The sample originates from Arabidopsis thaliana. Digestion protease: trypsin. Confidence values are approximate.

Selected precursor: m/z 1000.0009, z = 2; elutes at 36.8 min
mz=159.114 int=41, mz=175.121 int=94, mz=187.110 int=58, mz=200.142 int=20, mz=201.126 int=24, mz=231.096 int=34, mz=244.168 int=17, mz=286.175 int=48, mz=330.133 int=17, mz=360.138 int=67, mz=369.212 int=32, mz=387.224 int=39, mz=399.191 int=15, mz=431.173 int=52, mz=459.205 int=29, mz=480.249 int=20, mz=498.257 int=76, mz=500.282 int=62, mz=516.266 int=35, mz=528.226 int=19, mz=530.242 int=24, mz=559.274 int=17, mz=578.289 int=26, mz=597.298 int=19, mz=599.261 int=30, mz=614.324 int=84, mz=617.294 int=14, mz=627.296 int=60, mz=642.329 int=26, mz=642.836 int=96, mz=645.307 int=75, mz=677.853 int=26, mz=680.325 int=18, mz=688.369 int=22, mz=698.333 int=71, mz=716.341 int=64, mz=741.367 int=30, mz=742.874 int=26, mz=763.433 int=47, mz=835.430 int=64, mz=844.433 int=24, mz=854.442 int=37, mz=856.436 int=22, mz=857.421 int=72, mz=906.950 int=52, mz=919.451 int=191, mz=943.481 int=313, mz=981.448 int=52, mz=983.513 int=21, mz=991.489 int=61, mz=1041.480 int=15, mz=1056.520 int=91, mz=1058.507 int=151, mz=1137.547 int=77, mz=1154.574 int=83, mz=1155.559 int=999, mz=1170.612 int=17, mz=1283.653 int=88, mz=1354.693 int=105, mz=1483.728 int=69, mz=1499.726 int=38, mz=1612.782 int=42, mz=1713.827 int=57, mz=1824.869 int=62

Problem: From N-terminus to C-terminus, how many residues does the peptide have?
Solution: 18 residues in total.

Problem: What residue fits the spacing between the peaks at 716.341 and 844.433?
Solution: Here the gap is 128.092, a match for lysine (K) with its residue mass of 128.095.

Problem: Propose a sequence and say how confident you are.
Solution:
* SVVTEEAKPN[+0.9840]SIENPIDR [99%]

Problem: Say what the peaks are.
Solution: 175.121 y1; 500.282 y4; 614.324 y5; 943.481 y8; 1058.507 y9; 1155.559 y10; 578.289 y10++; 1283.653 y11; 642.329 y11++; 1354.693 y12; 677.853 y12++; 1483.728 y13; 1612.782 y14; 1713.827 y15; 857.421 y15++; 906.950 y16++; 187.110 b2; 286.175 b3; 387.224 b4; 516.266 b5; 645.307 b6; 716.341 b7; 844.433 b8; 1056.520 b10; 1499.726 b14; 1824.869 b17; 597.298 y5-NH3; 1041.480 y9-NH3; 1137.547 y10-H2O; 369.212 b4-H2O; 498.257 b5-H2O; 627.296 b6-H2O; 698.333 b7-H2O; 741.367 b14-H2O++; 159.114 a2; 991.489 parent-NH3++; 231.096 internal-TE; 360.138 internal-TEE; 431.173 internal-TEEA; 459.205 internal-VTEE

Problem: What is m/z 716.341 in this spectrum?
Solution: The m/z 716.341 peak is b7, meaning the first 7 residues (SVVTEEA), charge 1+.

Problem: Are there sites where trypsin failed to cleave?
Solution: No site was missed.

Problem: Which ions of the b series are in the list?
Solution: b2, b3, b4, b5, b6, b7, b8, b10, b14 and b17.

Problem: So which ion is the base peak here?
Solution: mz=1155.559; ion=y10; description=the last 10 residues (PNSIENPIDR), charge 1+